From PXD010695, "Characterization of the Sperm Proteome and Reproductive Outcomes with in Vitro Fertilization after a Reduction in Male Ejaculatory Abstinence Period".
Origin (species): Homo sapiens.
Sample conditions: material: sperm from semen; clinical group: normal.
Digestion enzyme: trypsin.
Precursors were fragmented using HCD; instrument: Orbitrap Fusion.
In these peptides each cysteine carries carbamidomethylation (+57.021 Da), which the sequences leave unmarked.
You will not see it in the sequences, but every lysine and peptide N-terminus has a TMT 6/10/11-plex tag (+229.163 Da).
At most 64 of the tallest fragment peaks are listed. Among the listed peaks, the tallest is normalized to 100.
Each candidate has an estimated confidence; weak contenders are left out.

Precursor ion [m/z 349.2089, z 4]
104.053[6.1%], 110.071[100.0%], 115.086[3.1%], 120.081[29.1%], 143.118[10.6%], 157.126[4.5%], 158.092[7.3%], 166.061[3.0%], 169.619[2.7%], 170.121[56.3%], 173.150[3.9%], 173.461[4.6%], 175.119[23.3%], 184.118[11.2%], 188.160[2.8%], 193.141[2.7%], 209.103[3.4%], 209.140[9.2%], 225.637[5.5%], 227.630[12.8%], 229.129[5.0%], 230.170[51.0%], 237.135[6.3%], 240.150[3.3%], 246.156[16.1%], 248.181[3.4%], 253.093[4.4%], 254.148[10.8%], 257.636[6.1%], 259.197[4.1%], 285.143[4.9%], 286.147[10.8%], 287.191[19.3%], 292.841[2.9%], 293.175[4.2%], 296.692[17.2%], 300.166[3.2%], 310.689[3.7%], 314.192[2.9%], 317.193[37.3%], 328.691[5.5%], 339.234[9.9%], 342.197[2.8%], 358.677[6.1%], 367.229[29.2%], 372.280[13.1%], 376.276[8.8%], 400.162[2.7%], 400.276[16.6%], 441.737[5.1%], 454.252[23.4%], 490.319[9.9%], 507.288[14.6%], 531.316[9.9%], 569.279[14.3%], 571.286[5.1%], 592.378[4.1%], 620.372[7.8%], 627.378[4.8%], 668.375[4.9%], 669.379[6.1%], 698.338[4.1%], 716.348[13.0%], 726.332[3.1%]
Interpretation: GLMHVHNK - high
Calculated monoisotopic mass: 1392.8066 Da
Share of listed intensity explained: 34%
Bond coverage: 7 of 7
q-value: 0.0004
Protein's organism: Homo sapiens
Peak identities:
m/z 376.276: y1
m/z 490.319: y2
m/z 627.378: y3
m/z 314.192: y3++
m/z 287.191: b1
m/z 400.276: b2
m/z 531.316: b3
m/z 668.375: b4
m/z 259.197: a1
m/z 372.280: a2
m/z 104.053: immonium M
m/z 110.071: immonium H
m/z 230.170: cleaved tag